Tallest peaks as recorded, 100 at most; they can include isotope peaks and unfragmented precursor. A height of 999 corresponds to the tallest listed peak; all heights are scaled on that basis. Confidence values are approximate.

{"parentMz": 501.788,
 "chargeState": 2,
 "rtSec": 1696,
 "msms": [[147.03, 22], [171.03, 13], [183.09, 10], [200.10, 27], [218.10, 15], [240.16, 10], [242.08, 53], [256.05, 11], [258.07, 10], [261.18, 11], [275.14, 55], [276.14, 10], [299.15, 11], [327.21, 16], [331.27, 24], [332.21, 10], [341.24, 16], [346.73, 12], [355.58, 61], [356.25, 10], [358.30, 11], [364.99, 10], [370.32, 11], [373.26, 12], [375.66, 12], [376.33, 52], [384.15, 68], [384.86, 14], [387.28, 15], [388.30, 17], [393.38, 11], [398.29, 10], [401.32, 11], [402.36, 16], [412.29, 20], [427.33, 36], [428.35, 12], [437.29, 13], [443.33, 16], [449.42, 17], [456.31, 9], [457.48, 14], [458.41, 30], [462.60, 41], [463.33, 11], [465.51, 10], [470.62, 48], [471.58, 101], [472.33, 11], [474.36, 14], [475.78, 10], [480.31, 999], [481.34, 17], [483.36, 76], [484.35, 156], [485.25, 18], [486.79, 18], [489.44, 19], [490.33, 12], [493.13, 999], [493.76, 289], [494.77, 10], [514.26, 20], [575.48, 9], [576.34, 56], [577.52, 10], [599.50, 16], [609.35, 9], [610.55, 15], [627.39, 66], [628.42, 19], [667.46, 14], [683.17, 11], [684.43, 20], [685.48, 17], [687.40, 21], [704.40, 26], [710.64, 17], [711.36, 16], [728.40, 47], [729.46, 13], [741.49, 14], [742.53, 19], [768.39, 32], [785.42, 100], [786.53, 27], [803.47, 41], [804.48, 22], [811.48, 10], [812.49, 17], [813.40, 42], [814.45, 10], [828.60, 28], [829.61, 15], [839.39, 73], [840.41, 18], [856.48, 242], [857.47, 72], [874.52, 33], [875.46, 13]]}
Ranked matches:
* [+43.0058]-RVQSLTGAK (85%)
Molecular formula: C41H75N15O14; Calculated mass: 1001.5618 Da; Intensity explained: 47%; Source protein: Malonate-semialdehyde dehydrogenase (iolA, P42412); Position in protein: 246-254; Precursor neutral mass: 1001.561 Da; Order not fixed by the main ion series: none
Peak annotations: 147.03 [y1], 275.14 [y3], 376.33 [y4], 576.34 [y6], 704.40 [y7], 803.47 [y8], 427.33 [b3], 514.26 [b4], 627.39 [b5], 728.40 [b6], 785.42 [b7], 856.48 [b8], 687.40 [y7-NH3], 768.39 [b7-NH3], 839.39 [b8-NH3], 493.13 [precursor-H2O²⁺], 493.76 [precursor-NH3²⁺], 428.35 [b3 M+1], 577.52 [y6 M+1], 628.42 [b5 M+1], 729.46 [b6 M+1], 804.48 [y8 M+1], 840.41 [b8-NH3 M+1], 857.47 [b8 M+1]

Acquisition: Origin (species): Bacillus subtilis subsp. subtilis str. 168. Recorded for this sample: strain: 168 trp+; material: cells; extract: Lys-C digest; method: LTQ Orbitrap Elite, CID. Fragmentation = CID. MS2 resolution: low (0.5 m/z tolerance).